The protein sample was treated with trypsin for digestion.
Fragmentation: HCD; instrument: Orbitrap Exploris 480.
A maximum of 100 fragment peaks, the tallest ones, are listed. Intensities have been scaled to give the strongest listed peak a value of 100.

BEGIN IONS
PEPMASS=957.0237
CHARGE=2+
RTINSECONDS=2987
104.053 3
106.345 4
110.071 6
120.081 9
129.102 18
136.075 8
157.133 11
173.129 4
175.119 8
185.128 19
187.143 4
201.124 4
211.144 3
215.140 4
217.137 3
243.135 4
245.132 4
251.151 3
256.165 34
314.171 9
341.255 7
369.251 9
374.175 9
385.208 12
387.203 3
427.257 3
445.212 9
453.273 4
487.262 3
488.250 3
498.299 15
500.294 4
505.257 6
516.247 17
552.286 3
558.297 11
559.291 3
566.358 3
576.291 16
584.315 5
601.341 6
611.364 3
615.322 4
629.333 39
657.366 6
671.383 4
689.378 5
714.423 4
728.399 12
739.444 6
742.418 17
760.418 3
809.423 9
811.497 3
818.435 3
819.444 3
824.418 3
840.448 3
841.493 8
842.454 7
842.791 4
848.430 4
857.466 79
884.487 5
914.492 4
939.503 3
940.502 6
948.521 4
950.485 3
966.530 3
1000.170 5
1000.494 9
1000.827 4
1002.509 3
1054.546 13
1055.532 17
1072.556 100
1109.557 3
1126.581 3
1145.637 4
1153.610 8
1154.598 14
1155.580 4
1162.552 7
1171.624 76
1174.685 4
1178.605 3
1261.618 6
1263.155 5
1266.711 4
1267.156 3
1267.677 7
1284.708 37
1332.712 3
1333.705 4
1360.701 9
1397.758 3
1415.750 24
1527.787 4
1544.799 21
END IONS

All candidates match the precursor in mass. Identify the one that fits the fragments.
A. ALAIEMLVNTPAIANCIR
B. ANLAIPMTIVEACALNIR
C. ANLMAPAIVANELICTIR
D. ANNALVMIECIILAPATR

Option A.

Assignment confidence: almost certain
Peak assignments: 175.119 (y1), 505.257 (y4), 576.291 (y5), 689.378 (y6), 760.418 (y7), 857.466 (y8), 1072.556 (y10), 1171.624 (y11), 1284.708 (y12), 1415.750 (y13), 1544.799 (y14), 185.128 (b2), 256.165 (b3), 369.251 (b4), 498.299 (b5), 629.333 (b6), 742.418 (b7), 841.493 (b8), 840.448 (y8-NH3), 940.502 (y9-H2O), 1054.546 (y10-H2O), 1055.532 (y10-NH3), 1154.598 (y11-NH3), 1266.711 (y12-H2O), 1267.677 (y12-NH3), 157.133 (a2), 341.255 (a4), 601.341 (a6), 714.423 (a7), 215.140 (int IE-CO), 217.137 (int ML-CO), 243.135 (int IE), 245.132 (int ML), 314.171 (int AIE), 374.175 (int IEM), 427.257 (int LAIE), 445.212 (int AIEM), 487.262 (int IEML), 104.053 (immonium M)